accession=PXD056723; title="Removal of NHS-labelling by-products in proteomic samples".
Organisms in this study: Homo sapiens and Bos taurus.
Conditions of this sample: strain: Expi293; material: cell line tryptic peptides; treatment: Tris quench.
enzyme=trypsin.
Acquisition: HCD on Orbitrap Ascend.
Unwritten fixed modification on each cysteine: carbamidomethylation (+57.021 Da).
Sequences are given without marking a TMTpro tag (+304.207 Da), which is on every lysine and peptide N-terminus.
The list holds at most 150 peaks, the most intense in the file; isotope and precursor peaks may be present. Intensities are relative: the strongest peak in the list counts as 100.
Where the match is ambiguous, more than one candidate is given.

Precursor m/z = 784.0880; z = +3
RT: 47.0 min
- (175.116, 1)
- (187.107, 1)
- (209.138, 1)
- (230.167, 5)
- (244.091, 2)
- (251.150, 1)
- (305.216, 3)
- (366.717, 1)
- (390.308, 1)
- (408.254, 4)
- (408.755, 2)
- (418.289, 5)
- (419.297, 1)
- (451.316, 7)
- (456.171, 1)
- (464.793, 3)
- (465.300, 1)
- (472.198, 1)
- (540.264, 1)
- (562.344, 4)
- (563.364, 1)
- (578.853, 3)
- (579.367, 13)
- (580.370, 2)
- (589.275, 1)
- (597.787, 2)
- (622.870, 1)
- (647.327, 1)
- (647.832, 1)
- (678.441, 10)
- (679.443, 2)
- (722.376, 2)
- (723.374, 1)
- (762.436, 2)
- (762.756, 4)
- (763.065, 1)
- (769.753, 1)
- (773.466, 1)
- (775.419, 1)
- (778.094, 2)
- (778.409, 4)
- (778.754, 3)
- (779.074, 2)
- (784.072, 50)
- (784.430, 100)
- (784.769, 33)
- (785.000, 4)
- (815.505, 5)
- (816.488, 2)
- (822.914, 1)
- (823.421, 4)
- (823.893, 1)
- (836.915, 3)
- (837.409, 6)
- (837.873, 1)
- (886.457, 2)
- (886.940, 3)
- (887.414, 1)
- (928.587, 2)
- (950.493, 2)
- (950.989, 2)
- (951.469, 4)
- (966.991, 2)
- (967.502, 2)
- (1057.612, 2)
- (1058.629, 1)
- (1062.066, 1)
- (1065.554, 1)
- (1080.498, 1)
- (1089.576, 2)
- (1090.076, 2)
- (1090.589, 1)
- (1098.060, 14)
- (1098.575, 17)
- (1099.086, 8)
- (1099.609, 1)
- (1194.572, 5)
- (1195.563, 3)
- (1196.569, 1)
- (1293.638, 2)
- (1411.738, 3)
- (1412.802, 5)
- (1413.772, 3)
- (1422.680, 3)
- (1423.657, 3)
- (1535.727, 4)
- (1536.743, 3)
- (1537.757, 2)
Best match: IGSCTQQDVELHVQK
Reliability: firm
Formula: C88[13C]14H170N24[15N]4O32S
Monoisotopic mass: 2349.2608 Da
Error: -7.9 ppm
Stretches of unproven order: G2-S3, Q7-D8
Labelled peaks:
* 244.09 = internal-QD
* 251.15 = internal-LH
* 305.22 = tag ion
* 390.31 = a1
* 408.25 = y4²⁺
* 408.76 = y4²⁺ isotope
* 418.29 = b1
* 451.32 = y1
* 464.79 = y5²⁺
* 562.34 = b3
* 578.85 = y7²⁺
* 579.37 = y2
* 580.37 = y2 isotope
* 678.44 = y3
* 679.44 = y3 isotope
* 722.38 = b4
* 723.37 = b4 isotope
* 778.09 = p-H2O³⁺
* 778.41 = p-NH3³⁺
* 815.51 = y4
* 823.42 = b5
* 836.92 = b12²⁺
* 837.41 = b12²⁺ isotope
* 886.46 = b13²⁺
* 928.59 = y5
* 950.49 = b14²⁺
* 950.99 = b14²⁺ isotope
* 951.47 = b6
* 966.99 = y14²⁺
* 1057.61 = y6
* 1194.57 = b8
* 1293.64 = b9
* 1422.68 = b10